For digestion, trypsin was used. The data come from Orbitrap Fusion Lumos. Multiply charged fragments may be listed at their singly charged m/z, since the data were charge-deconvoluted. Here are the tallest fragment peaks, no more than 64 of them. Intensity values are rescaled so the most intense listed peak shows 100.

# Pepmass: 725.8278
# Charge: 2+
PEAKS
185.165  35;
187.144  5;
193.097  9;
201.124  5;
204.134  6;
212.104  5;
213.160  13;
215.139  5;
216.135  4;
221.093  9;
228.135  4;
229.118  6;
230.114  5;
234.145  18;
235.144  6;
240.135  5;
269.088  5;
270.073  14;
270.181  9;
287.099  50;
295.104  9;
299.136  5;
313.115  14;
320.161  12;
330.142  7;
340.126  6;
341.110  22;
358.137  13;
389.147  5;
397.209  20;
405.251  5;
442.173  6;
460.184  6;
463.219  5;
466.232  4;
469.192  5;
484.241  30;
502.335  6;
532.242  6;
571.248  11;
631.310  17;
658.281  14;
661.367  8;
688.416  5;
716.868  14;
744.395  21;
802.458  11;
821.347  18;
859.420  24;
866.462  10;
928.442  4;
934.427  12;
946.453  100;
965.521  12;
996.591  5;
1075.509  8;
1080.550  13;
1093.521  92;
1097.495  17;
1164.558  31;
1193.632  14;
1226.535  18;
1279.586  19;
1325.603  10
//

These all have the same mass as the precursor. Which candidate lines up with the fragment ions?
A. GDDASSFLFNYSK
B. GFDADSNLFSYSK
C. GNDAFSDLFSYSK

GNDAFSDLFSYSK, choice C.

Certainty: 0.99
Identified fragments:
234.145: y2
397.209: y3
484.241: y4
631.310: y5
744.395: y6
859.420: y7
946.453: y8
1093.521: y9
1164.558: y10
1279.586: y11
287.099: b3
358.137: b4
216.135: y2-H2O
466.232: y4-H2O
928.442: y8-H2O
1075.509: y9-H2O
269.088: b3-H2O
270.073: b3-NH3
340.126: b4-H2O
341.110: b4-NH3
330.142: a4
201.124: internal DL-CO
229.118: internal DL
463.219: internal FSDL